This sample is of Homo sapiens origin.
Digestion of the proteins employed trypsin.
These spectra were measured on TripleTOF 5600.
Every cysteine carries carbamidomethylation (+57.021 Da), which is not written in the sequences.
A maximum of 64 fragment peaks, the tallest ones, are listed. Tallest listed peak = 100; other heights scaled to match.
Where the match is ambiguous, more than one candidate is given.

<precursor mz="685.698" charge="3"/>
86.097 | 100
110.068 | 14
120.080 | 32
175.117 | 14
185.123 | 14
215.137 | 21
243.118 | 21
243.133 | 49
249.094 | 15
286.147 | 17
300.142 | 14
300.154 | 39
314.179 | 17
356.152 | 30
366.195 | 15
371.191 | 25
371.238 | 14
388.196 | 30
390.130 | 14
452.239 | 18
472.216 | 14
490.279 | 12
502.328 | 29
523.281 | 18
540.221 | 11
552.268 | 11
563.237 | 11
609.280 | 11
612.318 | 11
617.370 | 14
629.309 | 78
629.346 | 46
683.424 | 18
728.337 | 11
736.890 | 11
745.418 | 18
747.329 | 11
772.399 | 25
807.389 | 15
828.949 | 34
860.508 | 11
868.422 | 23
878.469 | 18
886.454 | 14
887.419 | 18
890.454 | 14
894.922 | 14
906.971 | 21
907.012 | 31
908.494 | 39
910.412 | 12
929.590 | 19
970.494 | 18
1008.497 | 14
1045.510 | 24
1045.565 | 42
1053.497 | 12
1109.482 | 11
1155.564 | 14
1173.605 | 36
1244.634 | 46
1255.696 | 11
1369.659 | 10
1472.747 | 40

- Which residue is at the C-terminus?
  That is arginine (R).

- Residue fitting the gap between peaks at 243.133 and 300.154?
  The interval measures 57.021 and matches glycine (G), residue mass 57.021.

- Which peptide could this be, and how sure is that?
  LEGVLAEVAQHYQDTLIR, almost certain, 99%

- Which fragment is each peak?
  175.117 y1+, 502.328 y4+, 617.370 y5+, 745.418 y6+, 908.494 y7+, 523.281 y8++, 1173.605 y9+, 1244.634 y10+, 1472.747 y12+, 736.890 y12++, 772.399 y13++, 828.949 y14++, 878.469 y15++, 906.971 y16++, 243.133 b2+, 300.154 b3+, 215.137 a2+, 371.191 internal AEVA, 86.097 imm. L/I

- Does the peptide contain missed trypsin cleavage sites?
  None.

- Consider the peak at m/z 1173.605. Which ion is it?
  The signal at m/z 1173.605 corresponds to y9+, namely the last 9 residues (QHYQDTLIR), charge 1+.

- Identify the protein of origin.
  Ras GTPase-activating-like protein IQGAP1 (IQGAP1, P46940), residues 568 to 585.